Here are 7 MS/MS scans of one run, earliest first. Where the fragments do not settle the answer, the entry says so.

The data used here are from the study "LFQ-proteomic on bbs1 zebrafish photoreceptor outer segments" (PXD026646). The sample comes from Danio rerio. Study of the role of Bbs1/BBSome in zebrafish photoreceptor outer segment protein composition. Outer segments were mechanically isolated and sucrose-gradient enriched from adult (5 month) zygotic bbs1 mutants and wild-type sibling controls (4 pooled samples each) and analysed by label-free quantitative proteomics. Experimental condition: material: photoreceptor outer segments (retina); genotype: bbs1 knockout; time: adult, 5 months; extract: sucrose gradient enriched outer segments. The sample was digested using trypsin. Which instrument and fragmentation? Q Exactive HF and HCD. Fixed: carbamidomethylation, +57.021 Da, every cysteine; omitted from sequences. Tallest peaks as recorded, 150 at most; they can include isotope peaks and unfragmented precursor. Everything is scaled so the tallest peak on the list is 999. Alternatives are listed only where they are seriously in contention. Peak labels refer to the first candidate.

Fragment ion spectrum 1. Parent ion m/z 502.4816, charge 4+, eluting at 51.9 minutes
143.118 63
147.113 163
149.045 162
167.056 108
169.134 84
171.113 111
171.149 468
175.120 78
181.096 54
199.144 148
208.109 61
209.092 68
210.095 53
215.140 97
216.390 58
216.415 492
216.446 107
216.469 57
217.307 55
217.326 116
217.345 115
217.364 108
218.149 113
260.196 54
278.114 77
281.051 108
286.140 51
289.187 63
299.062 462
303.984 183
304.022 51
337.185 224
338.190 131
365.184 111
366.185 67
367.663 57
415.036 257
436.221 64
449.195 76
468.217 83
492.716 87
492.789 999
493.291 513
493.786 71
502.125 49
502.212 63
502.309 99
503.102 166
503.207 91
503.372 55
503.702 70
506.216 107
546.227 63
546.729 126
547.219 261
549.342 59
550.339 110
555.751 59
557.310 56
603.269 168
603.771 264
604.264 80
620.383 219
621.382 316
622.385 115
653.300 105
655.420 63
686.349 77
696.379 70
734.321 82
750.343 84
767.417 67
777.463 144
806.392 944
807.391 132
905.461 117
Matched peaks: 175.120: y1 | 750.343: y6 | 734.321: b7 | 367.663: b7^2 | 449.195: b8^2 | 506.216: b9^2 | 555.751: b10^2 | 686.349: y6-CH4SO
Likeliest peptide: THHSAAEYNVFEGM[Oxidation]ELR (90%)
Formula: C86H127N25O29S
Intensity explained: 6%
Cleavages seen: 6 of 16
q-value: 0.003

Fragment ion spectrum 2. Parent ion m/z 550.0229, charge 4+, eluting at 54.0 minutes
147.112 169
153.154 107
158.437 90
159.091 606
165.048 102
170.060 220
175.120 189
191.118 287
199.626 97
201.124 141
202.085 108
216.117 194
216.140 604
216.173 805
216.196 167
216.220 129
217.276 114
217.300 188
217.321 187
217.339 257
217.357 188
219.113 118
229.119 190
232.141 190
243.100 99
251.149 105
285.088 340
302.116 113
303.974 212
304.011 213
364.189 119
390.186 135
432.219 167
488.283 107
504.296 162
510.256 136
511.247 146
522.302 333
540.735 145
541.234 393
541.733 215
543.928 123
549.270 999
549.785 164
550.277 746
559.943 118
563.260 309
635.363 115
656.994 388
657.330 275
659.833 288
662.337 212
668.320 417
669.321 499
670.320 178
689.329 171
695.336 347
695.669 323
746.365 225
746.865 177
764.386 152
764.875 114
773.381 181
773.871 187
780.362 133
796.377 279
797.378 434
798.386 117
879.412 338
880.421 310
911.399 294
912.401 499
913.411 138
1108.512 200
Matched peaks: 175.120: y1 | 432.219: y4 | 563.260: y5 | 662.337: y6 | 1108.512: y10 | 669.321: y12^2 | 746.365: y14^2 | 656.994: y19^3 | 695.336: y20^3 | 229.119: b2 | 879.412: y8-NH3 | 201.124: a2 | 657.330: y19^3 isotope | 695.669: y20^3 isotope | 746.865: y14^2 isotope | 880.421: y8-NH3 isotope
Likeliest peptide: IDGPVSHGPTKPDSFVMDAAR (90%)
Formula: C95H149N27O31S
Intensity explained: 24%
Cleavages seen: 9 of 20
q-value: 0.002

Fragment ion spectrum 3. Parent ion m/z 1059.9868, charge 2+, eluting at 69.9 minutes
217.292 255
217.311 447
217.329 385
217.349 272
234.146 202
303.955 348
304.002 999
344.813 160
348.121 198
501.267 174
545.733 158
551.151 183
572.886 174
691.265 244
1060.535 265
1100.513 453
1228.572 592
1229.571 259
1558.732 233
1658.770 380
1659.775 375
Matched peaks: 234.146: y2 | 1100.513: y9 | 1228.572: y11 | 1658.770: y15 | 348.121: b3 | 1229.571: y11 isotope | 1659.775: y15 isotope
Likeliest peptide: MDTITNSQGAYQDAFEISK (90%)
Formula: C90H139N23O34S
Intensity explained: 36%
Cleavages seen: 5 of 18
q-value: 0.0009

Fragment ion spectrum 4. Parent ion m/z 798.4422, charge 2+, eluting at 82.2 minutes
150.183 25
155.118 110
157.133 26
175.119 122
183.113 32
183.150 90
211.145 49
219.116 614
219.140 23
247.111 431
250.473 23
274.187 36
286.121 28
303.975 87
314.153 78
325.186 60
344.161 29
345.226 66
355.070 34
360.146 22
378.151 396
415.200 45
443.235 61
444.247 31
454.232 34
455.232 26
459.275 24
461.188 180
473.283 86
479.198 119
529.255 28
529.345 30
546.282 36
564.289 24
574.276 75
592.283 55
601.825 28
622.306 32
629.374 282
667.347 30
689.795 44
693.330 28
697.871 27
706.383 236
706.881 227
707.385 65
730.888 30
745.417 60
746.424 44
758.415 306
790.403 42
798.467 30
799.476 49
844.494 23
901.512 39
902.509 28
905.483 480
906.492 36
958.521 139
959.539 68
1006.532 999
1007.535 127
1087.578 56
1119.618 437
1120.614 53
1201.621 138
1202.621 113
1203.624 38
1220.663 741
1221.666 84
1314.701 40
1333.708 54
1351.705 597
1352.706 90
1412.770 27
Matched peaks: 175.119: y1 | 529.345: y4 | 745.417: y6 | 844.494: y7 | 901.512: y8 | 958.521: y9 | 1087.578: y10 | 1201.621: y11 | 1314.701: y12 | 706.383: y13^2 | 697.871: y13-NH3^2 | 157.133: a2 | 706.881: y13^2 isotope | 707.385: y13^2 2nd isotope | 746.424: y6 isotope | 902.509: y8 isotope | 1202.621: y11 isotope | 1203.624: y11 2nd isotope
Likeliest peptide: LAPLNEGGVSELLQR (90%)
Formula: C69H118N20O23
Intensity explained: 16%
Cleavages seen: 10 of 14
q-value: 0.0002
Another precursor seems to contribute: M[Oxidation]VMTLTFEGVQAVR (2+, m/z 799.41): 247.111: b2 | 274.187: y2 | 345.226: y3 | 378.151: b3 | 473.283: y4 | 479.198: b4 | 592.283: b5 | 629.374: y6 | 693.330: b6 | 758.415: y7 | 905.483: y8 | 1006.532: y9 | 1119.618: y10 | 1220.663: y11 | 1351.705: y12

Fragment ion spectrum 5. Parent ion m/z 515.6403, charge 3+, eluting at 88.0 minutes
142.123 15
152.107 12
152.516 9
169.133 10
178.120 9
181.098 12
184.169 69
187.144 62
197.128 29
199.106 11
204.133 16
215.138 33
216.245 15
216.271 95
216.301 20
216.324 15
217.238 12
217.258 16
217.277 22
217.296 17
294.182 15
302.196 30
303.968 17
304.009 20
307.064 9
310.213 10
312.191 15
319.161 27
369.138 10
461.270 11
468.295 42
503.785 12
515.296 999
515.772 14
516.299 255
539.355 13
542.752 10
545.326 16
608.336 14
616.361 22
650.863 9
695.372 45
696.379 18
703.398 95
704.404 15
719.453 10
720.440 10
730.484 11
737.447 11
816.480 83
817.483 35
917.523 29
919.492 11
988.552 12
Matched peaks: 204.133: y2 | 461.270: y5 | 608.336: y6 | 695.372: y7 | 503.785: y10^2 | 539.355: b5 | 737.447: b7 | 988.552: y10-H2O | 650.863: y13-NH3^2 | 719.453: b7-H2O | 720.440: b7-NH3 | 696.379: y7 isotope
Likeliest peptide: KVPTLPTISFSLGGK (90%)
Formula: C72H121N17O20
Intensity explained: 7%
Cleavages seen: 6 of 14
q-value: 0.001
Another precursor seems to contribute: LTLSALLDGK (2+, m/z 515.81): 215.138: b2 | 319.161: y3 | 545.326: y5 | 616.361: y6 | 703.398: y7 | 816.480: y8 | 917.523: y9

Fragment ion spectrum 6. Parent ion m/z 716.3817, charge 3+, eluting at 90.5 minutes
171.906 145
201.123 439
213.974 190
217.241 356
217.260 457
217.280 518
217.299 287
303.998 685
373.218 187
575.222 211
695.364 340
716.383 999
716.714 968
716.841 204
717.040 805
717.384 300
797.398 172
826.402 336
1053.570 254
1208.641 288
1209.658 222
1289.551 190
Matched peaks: 373.218: y3 | 695.364: y6 | 826.402: y7 | 1208.641: b10 | 201.123: a2 | 716.383: precursor^3 | 716.714: precursor^3 isotope
Likeliest peptide: DILLRPELEEIMANHPTR (60%)

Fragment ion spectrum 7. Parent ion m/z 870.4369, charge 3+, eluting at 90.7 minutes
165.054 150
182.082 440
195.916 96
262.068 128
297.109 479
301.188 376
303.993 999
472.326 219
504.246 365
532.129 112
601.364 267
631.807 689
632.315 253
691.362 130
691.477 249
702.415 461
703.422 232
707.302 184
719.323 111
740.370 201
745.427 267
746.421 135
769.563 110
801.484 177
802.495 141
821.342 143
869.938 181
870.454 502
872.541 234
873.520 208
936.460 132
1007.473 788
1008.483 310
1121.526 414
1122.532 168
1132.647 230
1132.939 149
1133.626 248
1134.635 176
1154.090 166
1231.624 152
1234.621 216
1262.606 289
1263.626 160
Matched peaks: 301.188: y3 | 1007.473: y9 | 504.246: y9^2 | 1121.526: y10 | 1234.621: y11 | 1231.624: y23^2 | 1262.606: b12 | 707.302: int PEDDLH | 1008.483: y9 isotope | 1122.532: y10 isotope
Likeliest peptide: FPVIAVM[Oxidation]STGNELLNPEDDLHPGK (90%)
Formula: C115H181N29O38S
Intensity explained: 28%
Cleavages seen: 6 of 23
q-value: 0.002